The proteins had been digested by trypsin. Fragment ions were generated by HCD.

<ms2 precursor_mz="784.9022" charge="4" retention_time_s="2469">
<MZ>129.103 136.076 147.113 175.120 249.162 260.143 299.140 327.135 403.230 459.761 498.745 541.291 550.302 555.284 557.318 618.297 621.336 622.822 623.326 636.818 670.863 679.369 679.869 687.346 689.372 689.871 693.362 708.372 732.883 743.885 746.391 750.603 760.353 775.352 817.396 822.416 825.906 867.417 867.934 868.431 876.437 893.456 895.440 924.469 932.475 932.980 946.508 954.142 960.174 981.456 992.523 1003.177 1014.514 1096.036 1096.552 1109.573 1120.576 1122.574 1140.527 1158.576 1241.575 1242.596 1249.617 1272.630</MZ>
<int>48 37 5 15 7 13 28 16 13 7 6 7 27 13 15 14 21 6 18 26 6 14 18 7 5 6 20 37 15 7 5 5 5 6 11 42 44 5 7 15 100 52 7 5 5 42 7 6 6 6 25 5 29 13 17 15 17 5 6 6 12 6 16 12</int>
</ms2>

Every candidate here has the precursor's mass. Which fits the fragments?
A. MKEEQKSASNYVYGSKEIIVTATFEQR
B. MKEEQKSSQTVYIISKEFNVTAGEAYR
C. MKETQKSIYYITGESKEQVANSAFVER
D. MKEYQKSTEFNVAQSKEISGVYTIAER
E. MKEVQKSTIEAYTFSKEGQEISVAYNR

The answer is MKETQKSIYYITGESKEQVANSAFVER, option C.

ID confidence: 0.99
Fragment ions:
136.076 immonium Y
175.120 y1+
260.143 b2+
299.140 YY-CO internal
327.135 YY internal
403.230 y3+
550.302 y4+
555.284 b9++
618.297 b5+
621.336 y5+
636.818 b10++
689.372 y12++
689.871 y12++ isotope
693.362 b11++
708.372 y6+
732.883 y13++
743.885 b12++
746.391 b6+
817.396 y15-NH3++
822.416 y7+
825.906 y15++
867.417 y16-H2O++
867.934 y16-NH3++
876.437 y16++
893.456 y8+
924.469 y17-NH3++
932.980 y17++
946.508 b8+
992.523 y9+
1014.514 y18++
1096.036 y19++
1109.573 b9+
1120.576 y10+
1122.574 b19++
1249.617 y11+
1272.630 b10+